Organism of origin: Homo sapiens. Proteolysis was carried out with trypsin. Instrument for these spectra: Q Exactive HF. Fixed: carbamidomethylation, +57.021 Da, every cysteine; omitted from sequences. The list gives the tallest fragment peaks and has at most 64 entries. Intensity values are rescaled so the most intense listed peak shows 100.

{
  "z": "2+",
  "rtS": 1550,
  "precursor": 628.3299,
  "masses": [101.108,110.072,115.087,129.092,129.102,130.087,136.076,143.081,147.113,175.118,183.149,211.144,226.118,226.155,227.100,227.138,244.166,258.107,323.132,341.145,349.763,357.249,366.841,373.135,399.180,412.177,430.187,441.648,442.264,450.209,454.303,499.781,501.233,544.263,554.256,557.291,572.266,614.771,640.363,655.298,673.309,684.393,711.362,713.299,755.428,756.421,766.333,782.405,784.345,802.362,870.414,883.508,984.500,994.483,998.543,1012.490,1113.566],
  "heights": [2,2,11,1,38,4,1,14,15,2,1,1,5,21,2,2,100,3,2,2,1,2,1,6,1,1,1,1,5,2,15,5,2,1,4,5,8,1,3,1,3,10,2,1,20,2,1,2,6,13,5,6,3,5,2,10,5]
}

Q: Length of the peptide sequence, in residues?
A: A total of 12 residues.

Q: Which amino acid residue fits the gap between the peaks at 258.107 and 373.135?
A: A residue mass of 115.027, that of aspartate (D), matches the observed gap of 115.028.

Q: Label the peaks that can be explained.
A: 147.113 [y(1)] | 244.166 [y(2)] | 357.249 [y(3)] | 454.303 [y(4)] | 684.393 [y(6)] | 755.428 [y(7)] | 883.508 [y(8)] | 442.264 [y(8)^2] | 998.543 [y(9)] | 499.781 [y(9)^2] | 1113.566 [y(10)] | 557.291 [y(10)^2] | 143.081 [b(2)] | 258.107 [b(3)] | 373.135 [b(4)] | 501.233 [b(5)] | 572.266 [b(6)] | 673.309 [b(7)] | 802.362 [b(8)] | 450.209 [b(9)^2] | 1012.490 [b(10)] | 129.102 [y(1)-H2O] | 130.087 [y(1)-NH3] | 226.155 [y(2)-H2O] | 227.138 [y(2)-NH3] | 554.256 [b(6)-H2O] | 655.298 [b(7)-H2O] | 784.345 [b(8)-H2O] | 994.483 [b(10)-H2O] | 115.087 [a(2)] | 984.500 [a(10)] | 183.149 [int PL-CO] | 211.144 [int PL] | 227.100 [int EP] | 101.108 [imm K]

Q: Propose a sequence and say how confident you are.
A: AADDKATEPLPK
How sure: almost certain, 99%
Other contenders: -

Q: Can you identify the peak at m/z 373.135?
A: m/z 373.135 is b(4): the first 4 residues (AADD), charge 1+.

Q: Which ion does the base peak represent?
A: That peak, m/z 244.166, is y(2): the last 2 residues (PK), charge 1+.